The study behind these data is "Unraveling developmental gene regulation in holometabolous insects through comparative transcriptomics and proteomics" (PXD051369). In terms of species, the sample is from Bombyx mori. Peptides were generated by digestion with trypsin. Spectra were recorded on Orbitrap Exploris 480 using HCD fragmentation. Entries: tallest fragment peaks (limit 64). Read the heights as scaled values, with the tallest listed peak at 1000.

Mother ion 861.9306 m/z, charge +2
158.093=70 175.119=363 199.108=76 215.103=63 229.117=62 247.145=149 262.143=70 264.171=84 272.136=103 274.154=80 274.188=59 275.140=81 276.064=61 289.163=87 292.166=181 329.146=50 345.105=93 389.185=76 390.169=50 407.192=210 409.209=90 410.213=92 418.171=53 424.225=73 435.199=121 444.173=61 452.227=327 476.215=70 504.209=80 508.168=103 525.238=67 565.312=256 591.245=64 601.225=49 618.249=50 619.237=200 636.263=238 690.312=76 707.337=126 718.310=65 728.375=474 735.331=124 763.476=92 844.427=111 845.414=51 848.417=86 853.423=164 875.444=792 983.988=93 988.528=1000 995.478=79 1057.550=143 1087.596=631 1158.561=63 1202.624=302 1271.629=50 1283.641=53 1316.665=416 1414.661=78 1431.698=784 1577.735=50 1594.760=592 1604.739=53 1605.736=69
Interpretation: KYDNDVLFYIYNR
Est. probability: 99%
Other possibilities: none
Modifications: none | Error: +3.1 ppm | Matched intensity: 83% | Bond coverage: 12 of 12 | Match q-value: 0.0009 | Termini: one end was not made by the enzyme
Annotation: 158.093 -> y1-NH3 | 175.119 -> y1 | 215.103 -> int(DV) | 264.171 -> a2 | 272.136 -> y2-NH3 | 274.154 -> b2-H2O | 275.140 -> b2-NH3 | 289.163 -> y2 | 292.166 -> b2 | 329.146 -> int(NDV) | 345.105 -> int(DND) | 389.185 -> b3-H2O | 390.169 -> b3-NH3 | 407.192 -> b3 | 424.225 -> int(LFY) | 435.199 -> y3-NH3 | 444.173 -> int(DNDV) | 452.227 -> y3 | 504.209 -> b4-NH3 | 508.168 -> int(YDND) | 565.312 -> y4 | 618.249 -> b5-H2O | 619.237 -> b5-NH3 | 636.263 -> b5 | 707.337 -> a6 | 718.310 -> b6-NH3 | 728.375 -> y5 | 735.331 -> b6 | 848.417 -> b7 | 853.423 -> prec-NH3++ | 875.444 -> y6 | 988.528 -> y7 | 995.478 -> b8 | 1087.596 -> y8 | 1202.624 -> y9 | 1271.629 -> b10 | 1316.665 -> y10 | 1414.661 -> y11-NH3 | 1431.698 -> y11 | 1577.735 -> y12-NH3 | 1594.760 -> y12